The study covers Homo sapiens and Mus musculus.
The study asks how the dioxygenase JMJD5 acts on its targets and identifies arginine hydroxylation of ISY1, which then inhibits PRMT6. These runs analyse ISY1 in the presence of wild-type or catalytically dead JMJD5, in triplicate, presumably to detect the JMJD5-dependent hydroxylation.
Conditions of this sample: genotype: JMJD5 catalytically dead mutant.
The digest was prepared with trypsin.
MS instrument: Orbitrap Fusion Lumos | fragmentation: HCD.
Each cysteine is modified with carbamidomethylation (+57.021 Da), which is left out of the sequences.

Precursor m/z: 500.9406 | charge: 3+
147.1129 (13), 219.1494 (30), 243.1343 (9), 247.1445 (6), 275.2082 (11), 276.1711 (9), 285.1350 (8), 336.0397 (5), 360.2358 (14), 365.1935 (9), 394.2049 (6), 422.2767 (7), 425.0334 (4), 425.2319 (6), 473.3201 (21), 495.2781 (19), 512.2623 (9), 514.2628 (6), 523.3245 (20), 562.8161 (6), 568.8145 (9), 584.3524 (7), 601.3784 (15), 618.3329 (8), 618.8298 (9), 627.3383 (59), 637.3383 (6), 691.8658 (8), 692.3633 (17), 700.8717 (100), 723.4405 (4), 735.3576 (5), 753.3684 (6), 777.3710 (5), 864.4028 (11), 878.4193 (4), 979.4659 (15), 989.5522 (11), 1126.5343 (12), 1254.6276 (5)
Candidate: LNHFPGSFQIGRK, probability 0.99
Error: +0.2 ppm; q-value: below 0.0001; Residues the ladder does not order: L1-N2, P5-S7, G11-R12
Fragment annotation:
147.1129 13 y1
219.1494 30 none
243.1343 9 none
247.1445 6 none
275.2082 11 none
276.1711 9 none
285.1350 8 none
336.0397 5 none
360.2358 14 y3
365.1935 9 b3
394.2049 6 none
422.2767 7 none
425.0334 4 none
425.2319 6 y11^3
473.3201 21 y4
495.2781 19 y9^2
512.2623 9 b4
514.2628 6 none
523.3245 20 none
562.8161 6 none
568.8145 9 y10^2
584.3524 7 y5-17
601.3784 15 y5
618.3329 8 none
618.8298 9 none
627.3383 59 none
637.3383 6 y11^2
691.8658 8 none
692.3633 17 none
700.8717 100 none
723.4405 4 none
735.3576 5 b7-18
753.3684 6 b7
777.3710 5 none
864.4028 11 none
878.4193 4 none
979.4659 15 none
989.5522 11 y9
1126.5343 12 none
1254.6276 5 none